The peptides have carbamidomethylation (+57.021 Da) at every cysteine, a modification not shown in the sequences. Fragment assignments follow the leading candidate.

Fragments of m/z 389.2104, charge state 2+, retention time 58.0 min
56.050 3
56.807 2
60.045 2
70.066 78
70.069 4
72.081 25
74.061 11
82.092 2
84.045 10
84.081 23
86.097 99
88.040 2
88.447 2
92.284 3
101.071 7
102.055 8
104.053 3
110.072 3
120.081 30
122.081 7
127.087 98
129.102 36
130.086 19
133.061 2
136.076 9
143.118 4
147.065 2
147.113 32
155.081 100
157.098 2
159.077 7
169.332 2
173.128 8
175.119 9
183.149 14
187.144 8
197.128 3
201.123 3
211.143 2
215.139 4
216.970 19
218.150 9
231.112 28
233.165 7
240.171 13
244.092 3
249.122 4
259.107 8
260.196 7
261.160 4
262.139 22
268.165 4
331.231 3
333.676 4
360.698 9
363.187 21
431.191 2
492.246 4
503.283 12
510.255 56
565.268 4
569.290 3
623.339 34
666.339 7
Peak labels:
70.066  P immonium
74.061  T immonium
84.081  K-17 immonium
86.097  L/I immonium
88.040  D immonium
120.081  F immonium
127.087  a2
129.102  y1-18
130.086  y1-17
147.113  y1
155.081  b2
183.149  internal-PI-28
211.143  internal-PI
231.112  internal-FT-18
233.165  internal-IF-28
240.171  a3
249.122  internal-FT
261.160  internal-IF
262.139  y2
268.165  b3
360.698  y6^2
363.187  y3
492.246  y4-18
510.255  y4
623.339  y5
Possible sequences:
- GPIFTDK [firm]
Modified residues: none; Formula: C36H56N8O11; Monoisotopic mass: 776.4069 Da; Mass error: -0.8 ppm; Cleavages seen: 6 of 6; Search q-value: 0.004; Stretches of unproven order: none

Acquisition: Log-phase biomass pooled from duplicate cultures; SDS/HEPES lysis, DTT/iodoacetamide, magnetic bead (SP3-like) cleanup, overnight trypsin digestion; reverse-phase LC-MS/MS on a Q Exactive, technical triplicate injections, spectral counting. The sample was digested using trypsin. Source instrument: Q Exactive.